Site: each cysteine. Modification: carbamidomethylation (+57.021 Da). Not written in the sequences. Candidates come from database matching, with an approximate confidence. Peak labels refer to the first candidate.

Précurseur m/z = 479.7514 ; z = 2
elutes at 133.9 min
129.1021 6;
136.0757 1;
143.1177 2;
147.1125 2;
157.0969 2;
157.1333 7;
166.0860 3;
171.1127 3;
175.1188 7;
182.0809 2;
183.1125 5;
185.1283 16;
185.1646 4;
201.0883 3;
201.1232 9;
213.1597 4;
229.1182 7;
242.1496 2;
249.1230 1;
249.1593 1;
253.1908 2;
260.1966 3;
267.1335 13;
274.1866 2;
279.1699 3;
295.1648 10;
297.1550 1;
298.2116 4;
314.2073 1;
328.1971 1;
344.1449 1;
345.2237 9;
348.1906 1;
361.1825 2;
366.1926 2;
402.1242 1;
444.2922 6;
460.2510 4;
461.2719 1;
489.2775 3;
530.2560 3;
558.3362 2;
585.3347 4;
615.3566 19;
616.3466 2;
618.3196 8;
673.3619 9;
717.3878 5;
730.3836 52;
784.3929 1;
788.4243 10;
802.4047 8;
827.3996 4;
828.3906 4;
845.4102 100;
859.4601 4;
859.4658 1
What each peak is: y1 (175.1188) | y2 (274.1866) | y3 (345.2237) | y4 (444.2922) | y5 (558.3362) | y6 (615.3566) | y7 (730.3836) | y8 (845.4102) | b2 (229.1182) | b3 (344.1449) | y3-NH3 (328.1971) | y8-H2O (827.3996) | y8-NH3 (828.3906) | a2 (201.1232) | internal VA-CO (143.1177) | internal VA (171.1127) | internal DDGN (402.1242)
Putative peptide: IDDGNVAVR (99%)
Chemical formula: C39H67N13O15; Cleavages seen: 8 of 8; Residues whose order the peaks leave open: none

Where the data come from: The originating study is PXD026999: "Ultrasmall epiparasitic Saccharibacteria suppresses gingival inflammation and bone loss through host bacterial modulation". The sample is from Schaalia odontolytica. The study asks how association with the ultrasmall epibiont Saccharibacteria (TM7) changes its host bacterium Schaalia odontolytica XH001 and its ability to induce periodontal inflammation. Cell wall proteomes of XH001 cultures with and without the TM7 epibiont (5 biological replicates each) were compared by nanoLC-MS/MS. Cells grown 24 h in BHI; SDS boiling, freeze-thaw and washes to purify cell walls; mutanolysin release of cell wall proteins; FASP trypsin digestion; C18 cleanup; nanoLC-MS/MS on Orbitrap Fusion. Conditions of this sample: material: cell wall; medium: brain heart infusion (BHI) broth; time: 24 h growth; extract: mutanolysin-released cell wall proteins. The digestion used trypsin. Instrument for these spectra: Orbitrap Fusion.